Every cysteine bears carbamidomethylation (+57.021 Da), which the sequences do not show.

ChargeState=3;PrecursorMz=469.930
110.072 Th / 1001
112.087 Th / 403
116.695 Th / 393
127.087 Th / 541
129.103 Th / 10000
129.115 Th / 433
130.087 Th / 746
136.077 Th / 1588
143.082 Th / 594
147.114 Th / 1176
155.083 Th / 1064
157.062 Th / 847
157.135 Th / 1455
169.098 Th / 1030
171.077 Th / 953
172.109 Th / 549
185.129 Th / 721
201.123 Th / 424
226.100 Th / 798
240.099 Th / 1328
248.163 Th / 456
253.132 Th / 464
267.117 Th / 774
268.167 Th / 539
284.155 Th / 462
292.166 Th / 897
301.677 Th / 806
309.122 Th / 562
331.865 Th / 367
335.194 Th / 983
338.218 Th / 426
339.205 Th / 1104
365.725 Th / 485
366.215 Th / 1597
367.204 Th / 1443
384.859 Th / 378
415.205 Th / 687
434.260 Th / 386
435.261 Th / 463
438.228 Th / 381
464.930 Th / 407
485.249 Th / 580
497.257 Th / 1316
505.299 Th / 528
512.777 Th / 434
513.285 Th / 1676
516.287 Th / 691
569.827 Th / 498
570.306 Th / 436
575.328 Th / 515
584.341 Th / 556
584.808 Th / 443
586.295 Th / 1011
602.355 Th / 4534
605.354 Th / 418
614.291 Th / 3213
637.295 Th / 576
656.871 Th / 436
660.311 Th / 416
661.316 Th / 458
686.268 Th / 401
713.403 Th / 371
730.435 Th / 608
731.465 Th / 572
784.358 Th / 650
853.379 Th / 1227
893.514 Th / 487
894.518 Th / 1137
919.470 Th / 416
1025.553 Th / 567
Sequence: QAAIMYKPAVSTK
Confidence: confident, 99%
Runners-up: n/a
Mods: none
Elemental formula: C63H106N16O18S
Calculated monoisotopic mass: 1406.7592 Da
Explained intensity: 46%
Bonds covered: 9 of 12
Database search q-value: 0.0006
Species: Pogona vitticeps
Order not fixed by the main ion series: Q1-I4
Peaks accounted for: 129.103 y1-18; 130.087 y1-17; 136.077 Imm-Y; 147.114 y1; 172.109 a2; 248.163 y2; 253.132 b3-18; 268.167 internal-PAV; 301.677 y6^2; 335.194 y3; 365.725 y7^2; 366.215 b4-18; 367.204 b4-17; 434.260 y4; 497.257 b5-18; 505.299 y5; 512.777 y9^2; 584.341 y6-18; 602.355 y6; 660.311 b6-18; 730.435 y7; 893.514 y8

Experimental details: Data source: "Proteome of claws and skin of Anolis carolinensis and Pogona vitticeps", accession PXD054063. The study covers Anolis carolinensis and Pogona vitticeps. Sample details: material: back skin. Digestion enzyme: trypsin. Acquired on Orbitrap Exploris 480 with HCD.